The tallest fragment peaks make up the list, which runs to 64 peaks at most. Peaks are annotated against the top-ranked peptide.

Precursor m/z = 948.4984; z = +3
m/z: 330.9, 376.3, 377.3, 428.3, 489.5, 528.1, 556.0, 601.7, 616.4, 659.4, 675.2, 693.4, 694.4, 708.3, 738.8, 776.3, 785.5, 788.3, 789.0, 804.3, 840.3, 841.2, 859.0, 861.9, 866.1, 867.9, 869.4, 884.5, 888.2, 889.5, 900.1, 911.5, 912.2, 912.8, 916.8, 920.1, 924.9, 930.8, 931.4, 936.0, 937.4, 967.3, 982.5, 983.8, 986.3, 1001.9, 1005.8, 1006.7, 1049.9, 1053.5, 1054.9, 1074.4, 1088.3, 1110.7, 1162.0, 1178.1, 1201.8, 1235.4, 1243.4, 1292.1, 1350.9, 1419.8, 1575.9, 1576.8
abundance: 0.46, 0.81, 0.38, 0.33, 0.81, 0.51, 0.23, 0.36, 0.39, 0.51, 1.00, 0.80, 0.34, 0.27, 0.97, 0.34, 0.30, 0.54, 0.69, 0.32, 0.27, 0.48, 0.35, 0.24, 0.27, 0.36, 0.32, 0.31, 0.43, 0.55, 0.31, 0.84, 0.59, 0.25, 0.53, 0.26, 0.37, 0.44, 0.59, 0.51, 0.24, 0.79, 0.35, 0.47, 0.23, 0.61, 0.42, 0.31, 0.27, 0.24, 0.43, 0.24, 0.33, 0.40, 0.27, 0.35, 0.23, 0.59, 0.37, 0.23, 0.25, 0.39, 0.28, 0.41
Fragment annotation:
  738.8 b13++
  911.5 y6+
  376.3 y1+
  489.5 y2+
  693.4 y4+
  967.3 b18++
  931.4 b17++ or y16++
  788.3 b14++
  1110.7 y8+
  1419.8 b12+
  616.4 b4+
  867.9 b16++
  982.5 y7+
  1178.1 b22++
  694.4 y4+ isotope
  1575.9 b14+
  840.3 y5+
  556.0 y8++
  1201.8 b10+
  986.3 y17-H2O++
Rank 1: [+229.1629]-GDDVPAAQAFFAGVSAQAAM[+15.9949]GFLK[+229.1629]
Probability: 99%
Competing matches: none
Modified residues: a TMT 6/10/11-plex tag on the N-terminus, oxidation on M20 and a TMT 6/10/11-plex tag on K24
Molecular formula: C123[13C]8H201N29[15N]2O37S
Monoisotopic mass: 2842.4729 Da
Mass error: +0.1 ppm
Backbone bonds with an ion: 12 of 23
Protein match: Acetyl-CoA synthetase (PAPYR_6378, A0ABQ8UIG0)
Species: Paratrimastix pyriformis
Stretches of unproven order: G1-V4, P5-F10, F11-A12, S15-A16, G21-F22

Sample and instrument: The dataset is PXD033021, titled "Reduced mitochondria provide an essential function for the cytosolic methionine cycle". Species sampled: Paratrimastix pyriformis. Sample details: material: cells; tmt channels: differential centrifugation subcellular fractions (LOPIT). The proteins had been digested by trypsin. Acquisition details: instrument Orbitrap Fusion, fragmentation CID. The fragment scans are low resolution (about ±0.5 m/z).